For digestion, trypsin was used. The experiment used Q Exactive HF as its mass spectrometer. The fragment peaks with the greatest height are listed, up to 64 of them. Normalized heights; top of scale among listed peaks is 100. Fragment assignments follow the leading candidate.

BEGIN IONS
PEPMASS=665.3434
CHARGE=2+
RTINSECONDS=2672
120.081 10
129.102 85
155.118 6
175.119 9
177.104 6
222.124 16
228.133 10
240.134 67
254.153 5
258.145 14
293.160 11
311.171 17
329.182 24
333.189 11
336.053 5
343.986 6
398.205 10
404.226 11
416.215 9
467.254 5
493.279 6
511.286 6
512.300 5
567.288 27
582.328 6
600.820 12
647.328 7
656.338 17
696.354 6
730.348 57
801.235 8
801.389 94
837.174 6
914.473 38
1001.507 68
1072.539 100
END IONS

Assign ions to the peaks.
175.119 is y1 | 333.189 is y3 | 404.226 is y4 | 567.288 is y5 | 730.348 is y6 | 801.389 is y7 | 914.473 is y8 | 1001.507 is y9 | 1072.539 is y10 | 600.820 is y11^2+ | 258.145 is b2 | 329.182 is b3 | 416.215 is b4 | 240.134 is b2-18 | 311.171 is b3-18 | 398.205 is b4-18 | 511.286 is b5-18 | 582.328 is b6-18 | 656.338 is precursor-18^2+

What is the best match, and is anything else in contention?
EKASLAYYAASR
Chance of being right: 99%

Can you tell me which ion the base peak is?
Identity of m/z 1072.539: y10 - the last 10 residues (ASLAYYAASR), charge 1+.

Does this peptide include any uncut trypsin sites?
missed=1; after K2.

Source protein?
Metalloprotease (BATR1942_06230, A0ABM5LWT2), residues 298 to 309.